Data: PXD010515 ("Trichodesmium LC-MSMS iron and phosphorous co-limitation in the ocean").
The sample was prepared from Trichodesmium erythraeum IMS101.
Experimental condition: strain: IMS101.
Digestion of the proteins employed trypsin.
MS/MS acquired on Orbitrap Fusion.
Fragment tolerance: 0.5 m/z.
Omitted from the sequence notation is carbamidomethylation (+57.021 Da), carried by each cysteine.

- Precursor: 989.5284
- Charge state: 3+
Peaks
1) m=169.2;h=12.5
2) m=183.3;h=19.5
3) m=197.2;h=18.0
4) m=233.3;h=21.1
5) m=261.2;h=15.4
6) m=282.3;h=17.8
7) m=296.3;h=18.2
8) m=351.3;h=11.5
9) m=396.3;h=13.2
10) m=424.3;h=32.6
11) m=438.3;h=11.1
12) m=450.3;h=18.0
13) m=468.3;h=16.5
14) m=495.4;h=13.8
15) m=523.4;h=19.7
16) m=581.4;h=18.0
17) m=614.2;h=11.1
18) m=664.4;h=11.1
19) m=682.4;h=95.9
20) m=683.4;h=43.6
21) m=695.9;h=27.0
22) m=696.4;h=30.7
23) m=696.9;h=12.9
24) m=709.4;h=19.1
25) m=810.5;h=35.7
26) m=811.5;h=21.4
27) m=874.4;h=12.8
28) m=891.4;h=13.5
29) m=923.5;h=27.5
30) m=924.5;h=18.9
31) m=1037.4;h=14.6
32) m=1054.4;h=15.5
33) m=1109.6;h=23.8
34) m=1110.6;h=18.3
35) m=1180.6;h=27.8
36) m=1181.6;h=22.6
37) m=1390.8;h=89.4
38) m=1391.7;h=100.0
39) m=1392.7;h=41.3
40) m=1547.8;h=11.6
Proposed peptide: IFSEGNNEYPVVAGVPIASVLKPFGSFK
Confidence: 90%
Mods: none; Chemical formula: C140H212N32O39; Theoretical neutral mass: 2965.5589 Da; Mass error: +1.5 ppm; Share of listed intensity explained: 56%; Bonds covered: 10 of 27; Protein match: Extracellular solute-binding protein, family 1 (Tery_3377, Q10Z45); Position in protein: 296-323; Protein's organism: Trichodesmium erythraeum
Labelled peaks: 438.3: y4 | 682.4: y6 | 810.5: y7 | 923.5: y8 | 1109.6: y10 | 1180.6: y11 | 1390.8: y13 | 696.4: y13++ | 261.2: b2 | 891.4: b8 | 1054.4: b9 | 664.4: y6-H2O | 874.4: b8-NH3 | 1037.4: b9-NH3 | 233.3: a2 | 683.4: y6 13C | 811.5: y7 13C | 924.5: y8 13C | 1110.6: y10 13C | 1181.6: y11 13C